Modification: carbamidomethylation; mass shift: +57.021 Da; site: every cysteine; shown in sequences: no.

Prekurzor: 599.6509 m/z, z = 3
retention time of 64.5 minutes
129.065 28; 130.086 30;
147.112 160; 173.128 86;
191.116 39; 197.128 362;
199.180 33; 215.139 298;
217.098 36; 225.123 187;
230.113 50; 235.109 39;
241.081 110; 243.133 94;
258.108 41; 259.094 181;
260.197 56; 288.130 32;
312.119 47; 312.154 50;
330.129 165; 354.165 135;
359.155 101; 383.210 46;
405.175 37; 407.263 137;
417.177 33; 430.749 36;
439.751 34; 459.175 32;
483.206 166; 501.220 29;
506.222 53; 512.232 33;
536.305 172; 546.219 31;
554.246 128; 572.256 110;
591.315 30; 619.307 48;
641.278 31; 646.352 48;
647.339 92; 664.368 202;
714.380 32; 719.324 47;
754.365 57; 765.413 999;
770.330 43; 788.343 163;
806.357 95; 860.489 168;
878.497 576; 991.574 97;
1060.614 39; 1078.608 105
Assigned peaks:
mz,ion
130.086,y1-NH3
147.112,y1
215.139,a2
217.098,int. FS-H2O
225.123,b2-H2O
230.113,int. TQ
235.109,int. FS
241.081,int. EE-H2O
243.133,b2
258.108,int. QE
259.094,int. EE
260.197,y2
312.119,int. EEA-H2O
330.129,int. EEA
354.165,b3-H2O
359.155,int. TQE
383.210,y6++
405.175,int. QEF
407.263,y3
430.749,y7-H2O++
439.751,y7++
483.206,b4-H2O
501.220,b4
506.222,int. TQEF
536.305,y4
554.246,b5-H2O
572.256,b5
646.352,y5-H2O
647.339,y5-NH3
664.368,y5
719.324,b6
765.413,y6
788.343,b7-H2O
806.357,b7
860.489,y7-H2O
878.497,y7
991.574,y8
1078.608,y9
Candidate sequences:
1) EIEEAFSILTQEFLK | secure, 99%
Bond coverage: 12 of 14 | Source protein: Neuropeptide (NEZAVI_LOCUS15864, A0A9P0HV58) | Species: Nezara viridula

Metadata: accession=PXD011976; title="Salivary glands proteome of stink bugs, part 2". Taxonomy: Nezara viridula. Recorded for this sample: material: salivary glands; sex and stage: mature female; extract: soluble protein extract, trypsin digest. Digested with trypsin. The peptides were measured on Q Exactive Plus.